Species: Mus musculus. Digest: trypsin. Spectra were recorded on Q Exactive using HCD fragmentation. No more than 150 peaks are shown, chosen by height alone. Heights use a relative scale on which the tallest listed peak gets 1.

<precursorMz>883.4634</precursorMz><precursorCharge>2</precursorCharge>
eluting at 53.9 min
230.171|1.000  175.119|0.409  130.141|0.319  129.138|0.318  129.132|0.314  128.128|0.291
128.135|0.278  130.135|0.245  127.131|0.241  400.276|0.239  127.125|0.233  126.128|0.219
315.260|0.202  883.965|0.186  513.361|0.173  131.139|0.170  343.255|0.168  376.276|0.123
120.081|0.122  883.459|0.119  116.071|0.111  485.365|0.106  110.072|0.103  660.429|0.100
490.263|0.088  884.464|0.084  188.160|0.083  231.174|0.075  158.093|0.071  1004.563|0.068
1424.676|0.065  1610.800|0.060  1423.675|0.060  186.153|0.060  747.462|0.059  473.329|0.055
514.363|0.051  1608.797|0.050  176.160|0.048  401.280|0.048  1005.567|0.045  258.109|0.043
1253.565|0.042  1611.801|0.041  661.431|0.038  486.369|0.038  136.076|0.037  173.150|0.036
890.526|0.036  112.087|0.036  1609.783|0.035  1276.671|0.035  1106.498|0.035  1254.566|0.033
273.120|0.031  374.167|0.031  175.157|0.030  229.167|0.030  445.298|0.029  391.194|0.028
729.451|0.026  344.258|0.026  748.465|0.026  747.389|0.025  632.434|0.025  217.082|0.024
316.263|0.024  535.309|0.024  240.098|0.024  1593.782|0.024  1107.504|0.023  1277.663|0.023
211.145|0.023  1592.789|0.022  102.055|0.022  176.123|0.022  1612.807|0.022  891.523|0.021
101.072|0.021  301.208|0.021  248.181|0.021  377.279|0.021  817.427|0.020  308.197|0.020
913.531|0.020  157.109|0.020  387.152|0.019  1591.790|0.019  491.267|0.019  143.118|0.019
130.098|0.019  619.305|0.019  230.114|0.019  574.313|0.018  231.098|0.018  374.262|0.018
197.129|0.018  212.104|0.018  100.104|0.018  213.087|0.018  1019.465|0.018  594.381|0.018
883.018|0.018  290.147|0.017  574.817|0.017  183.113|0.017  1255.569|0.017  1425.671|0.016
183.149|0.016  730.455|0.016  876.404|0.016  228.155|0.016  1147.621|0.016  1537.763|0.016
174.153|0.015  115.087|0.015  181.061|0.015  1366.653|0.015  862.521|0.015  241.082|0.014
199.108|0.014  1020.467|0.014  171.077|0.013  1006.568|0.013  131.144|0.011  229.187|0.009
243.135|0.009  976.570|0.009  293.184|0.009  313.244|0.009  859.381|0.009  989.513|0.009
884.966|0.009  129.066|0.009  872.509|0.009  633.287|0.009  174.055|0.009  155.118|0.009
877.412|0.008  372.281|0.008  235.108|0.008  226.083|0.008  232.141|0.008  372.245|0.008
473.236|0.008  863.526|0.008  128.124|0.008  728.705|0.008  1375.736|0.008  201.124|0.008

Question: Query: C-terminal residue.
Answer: The residue is arginine (R).

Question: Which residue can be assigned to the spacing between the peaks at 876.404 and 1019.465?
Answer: Gap 143.061: glutamate (E) with methylation, residue mass 143.058.

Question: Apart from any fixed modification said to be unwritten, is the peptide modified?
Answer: Yes, a TMT 6/10/11-plex tag on the N-terminus, methylation on E6 and methylation on E8.

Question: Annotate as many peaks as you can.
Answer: cleaved tag (230.171), y1 (175.119), reporter (130.141), reporter (129.138), reporter (129.132), reporter (128.128), reporter (128.135), reporter (130.135), reporter (127.131), b2 (400.276), reporter (127.125), reporter (126.128), a1 (315.260), precursor²⁺ iso1 (883.965), b3 (513.361), reporter (131.139), b1 (343.255), imm. F (120.081), precursor²⁺ (883.459), a3 (485.365), b4 (660.429), y4 (490.263), precursor²⁺ iso2 (884.464), cleaved tag iso1 (231.174), y1-NH3 (158.093), b7 (1004.563), y12 iso1 (1424.676), y12 (1423.675), b5 (747.462), b3 iso1 (514.363), b2 iso1 (401.280), b7 iso1 (1005.567), internal E[+14.0157]N (258.109), y10 (1253.565), b4 iso1 (661.431), a3 iso1 (486.369), b6 (890.526), imm. R-NH3 (112.087), b9 (1276.671), y9 (1106.498), y10 iso1 (1254.566), y2-NH3 (273.120), y3-NH3 (374.167), y3 (391.194), b5-H2O (729.451), b1 iso1 (344.258), b5 iso1 (748.465), a4 (632.434), internal TD (217.082), a1 iso1 (316.263), internal E[+14.0157]N-H2O (240.098), y9 iso1 (1107.504), imm. E (102.055), y1 iso1 (176.123), b6 iso1 (891.523), y1-H2O (157.109), internal NE[+14.0157]E (387.152), y4 iso1 (491.267), y5 (619.305), internal E[+14.0157]N-CO (230.114), internal SE[+14.0157] (231.098), internal SE[+14.0157]-H2O (213.087), y8 (1019.465), y2 (290.147), internal VT-H2O (183.113), y10 iso2 (1255.569), y12 iso2 (1425.671), b5-H2O iso1 (730.455), y7 (876.404), b8 (1147.621), y11 (1366.653), a6 (862.521), y8 iso1 (1020.467), b7 iso2 (1006.568), reporter (131.144), a7 (976.570), y7-NH3 (859.381), precursor²⁺ iso3 (884.966), b6-H2O (872.509), y7 iso1 (877.412), a2 (372.281), internal FS (235.108), y4-NH3 (473.236), a6 iso1 (863.526), reporter (128.124), b10 (1375.736), internal VT (201.124)

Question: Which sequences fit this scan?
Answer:
* [+229.1629]-IGIFSE[+14.0157]NE[+14.0157]EVTDR [0.90]